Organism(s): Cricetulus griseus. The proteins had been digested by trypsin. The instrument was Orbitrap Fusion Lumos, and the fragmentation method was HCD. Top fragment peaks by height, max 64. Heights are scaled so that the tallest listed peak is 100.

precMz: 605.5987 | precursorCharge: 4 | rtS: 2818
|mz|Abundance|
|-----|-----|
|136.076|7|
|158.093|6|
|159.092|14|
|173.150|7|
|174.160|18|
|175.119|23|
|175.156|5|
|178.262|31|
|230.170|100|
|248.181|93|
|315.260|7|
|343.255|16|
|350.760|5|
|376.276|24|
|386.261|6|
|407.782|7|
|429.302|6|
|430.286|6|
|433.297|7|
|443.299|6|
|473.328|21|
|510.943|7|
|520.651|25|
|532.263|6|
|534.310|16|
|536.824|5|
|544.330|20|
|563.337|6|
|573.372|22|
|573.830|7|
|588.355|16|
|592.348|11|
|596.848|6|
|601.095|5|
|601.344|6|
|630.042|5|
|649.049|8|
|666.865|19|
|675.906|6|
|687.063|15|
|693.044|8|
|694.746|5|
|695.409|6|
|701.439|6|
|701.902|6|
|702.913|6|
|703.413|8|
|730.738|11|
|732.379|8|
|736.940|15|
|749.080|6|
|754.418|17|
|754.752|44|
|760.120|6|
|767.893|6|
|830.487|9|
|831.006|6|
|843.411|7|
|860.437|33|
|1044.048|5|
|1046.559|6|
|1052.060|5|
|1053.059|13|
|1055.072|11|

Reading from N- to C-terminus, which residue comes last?
Arginine, i.e. R.

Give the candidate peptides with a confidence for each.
{"[TMT6plex]-LK[TMT6plex]NASDK[TMT6plex]DQSLGNWR": "99%"}

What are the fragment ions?
175.119: y1
532.263: y4
732.379: y6
860.437: y7
666.865: y9^2
767.893: y11^2
693.044: y14^3
343.255: b1
350.760: b2^2
407.782: b3^2
443.299: b4^2
544.330: b6^2
520.651: b8^3
563.337: b9^3
592.348: b10^3
630.042: b11^3
649.049: b12^3
687.063: b13^3
158.093: y1-NH3
843.411: y7-NH3
315.260: a1
601.095: precursor-H2O^4
601.344: precursor-NH3^4
159.092: immonium W
230.170: whole tag

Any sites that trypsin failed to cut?
The chain stayed uncut after K2 and K7, which makes 2.

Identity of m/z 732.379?
At m/z 732.379 the ion is y6, which denotes the last 6 residues (SLGNWR), charge 1+.

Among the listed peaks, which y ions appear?
y1, y4, y6, y7, y9, y11 and y14.

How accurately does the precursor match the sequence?
Theory gives m/z 605.5970; the error is then +2.8 ppm.